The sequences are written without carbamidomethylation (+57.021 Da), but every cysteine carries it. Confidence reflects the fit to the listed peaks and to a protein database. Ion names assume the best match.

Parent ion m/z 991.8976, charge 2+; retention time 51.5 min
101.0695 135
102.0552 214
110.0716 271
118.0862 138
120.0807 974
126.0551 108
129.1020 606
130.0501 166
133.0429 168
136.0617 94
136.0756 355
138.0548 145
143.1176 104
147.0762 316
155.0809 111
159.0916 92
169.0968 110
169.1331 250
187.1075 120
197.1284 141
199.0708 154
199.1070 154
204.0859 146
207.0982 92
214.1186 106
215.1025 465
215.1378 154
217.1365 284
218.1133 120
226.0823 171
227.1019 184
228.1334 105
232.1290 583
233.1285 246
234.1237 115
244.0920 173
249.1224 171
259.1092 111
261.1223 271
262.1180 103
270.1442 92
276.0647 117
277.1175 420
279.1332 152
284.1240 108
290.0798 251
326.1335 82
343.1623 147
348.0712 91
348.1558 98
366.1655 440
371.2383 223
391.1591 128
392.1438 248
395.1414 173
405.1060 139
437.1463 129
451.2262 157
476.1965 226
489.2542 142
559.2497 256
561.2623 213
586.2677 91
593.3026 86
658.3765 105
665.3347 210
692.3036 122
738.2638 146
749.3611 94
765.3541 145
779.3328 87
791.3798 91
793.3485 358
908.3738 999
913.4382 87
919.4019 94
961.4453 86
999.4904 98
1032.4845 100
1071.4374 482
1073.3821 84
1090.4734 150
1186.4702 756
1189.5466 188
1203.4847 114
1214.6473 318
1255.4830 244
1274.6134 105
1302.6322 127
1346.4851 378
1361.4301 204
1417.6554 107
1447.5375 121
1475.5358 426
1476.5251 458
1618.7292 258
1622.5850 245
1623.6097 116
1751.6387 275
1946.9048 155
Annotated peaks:
102.0552	imm E
118.0862	y1
120.0807	imm F
133.0429	imm C(cam)
136.0756	imm Y
214.1186	y2-H2O
215.1025	y2-NH3
217.1365	a2
232.1290	y2
343.1623	y3-H2O
391.1591	int. FEN
405.1060	int. DCE
437.1463	int. CEF
561.2623	b4
692.3036	b5
738.2638	b11 2+
765.3541	a6
793.3485	b6
908.3738	b7
1071.4374	b8
1186.4702	b9
1346.4851	b10
1447.5375	a11
1475.5358	b11
1622.5850	b12
1751.6387	b13
Best candidate: IMCRMTDYDCEFENV - 0.99
Elemental formula: C81H123N21O29S4
Theoretical neutral mass: 1981.7678 Da
Precursor mass error: +6.5 ppm
Matched intensity: 41%
Cleavages seen: 11 of 14
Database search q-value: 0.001
Protein match: Dermatopontin (Dpt, Q9QZZ6)
Location: 187-201
Observed mass: 1981.781 Da

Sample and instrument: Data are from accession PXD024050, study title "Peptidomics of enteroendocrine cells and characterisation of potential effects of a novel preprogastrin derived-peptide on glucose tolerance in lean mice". The sample was taken from Mus musculus. A protease was not used on the sample before the peptides were measured. These spectra were measured on Q Exactive.